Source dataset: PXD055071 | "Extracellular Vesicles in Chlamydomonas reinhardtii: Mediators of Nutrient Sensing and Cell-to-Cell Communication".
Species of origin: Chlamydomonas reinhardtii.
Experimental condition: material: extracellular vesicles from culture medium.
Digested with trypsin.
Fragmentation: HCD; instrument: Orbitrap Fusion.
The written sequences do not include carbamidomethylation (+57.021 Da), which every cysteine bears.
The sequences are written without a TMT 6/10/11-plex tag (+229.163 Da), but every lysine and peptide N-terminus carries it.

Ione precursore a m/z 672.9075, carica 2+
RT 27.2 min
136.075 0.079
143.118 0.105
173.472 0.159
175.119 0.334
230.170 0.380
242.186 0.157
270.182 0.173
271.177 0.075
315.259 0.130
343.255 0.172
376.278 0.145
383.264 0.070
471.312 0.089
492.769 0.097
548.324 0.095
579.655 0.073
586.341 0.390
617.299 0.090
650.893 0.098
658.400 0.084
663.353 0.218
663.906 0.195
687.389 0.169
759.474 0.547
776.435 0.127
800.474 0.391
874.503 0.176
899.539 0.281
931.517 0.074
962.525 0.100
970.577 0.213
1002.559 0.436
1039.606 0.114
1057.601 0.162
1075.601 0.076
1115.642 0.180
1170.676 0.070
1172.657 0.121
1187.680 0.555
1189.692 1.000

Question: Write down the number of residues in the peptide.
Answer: It contains 10 residues.

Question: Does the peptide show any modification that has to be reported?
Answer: Modifications to report: none.

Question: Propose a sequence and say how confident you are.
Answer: LQDTLVASLR
Match confidence: very strong, 99%

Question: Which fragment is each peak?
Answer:
- 175.119: y1 +R
- 759.474: y7
- 874.503: y8 +D
- 1002.559: y9 +Q
- 343.255: b1 +L
- 471.312: b2 +Q
- 586.341: b3 +D
- 687.389: b4 +T
- 800.474: b5 +L
- 899.539: b6 +V
- 970.577: b7 +A
- 1057.601: b8 +S
- 271.177: y2-NH3
- 1039.606: b8-H2O
- 315.259: a1
- 663.906: parent-H2O++
- 230.170: cleaved tag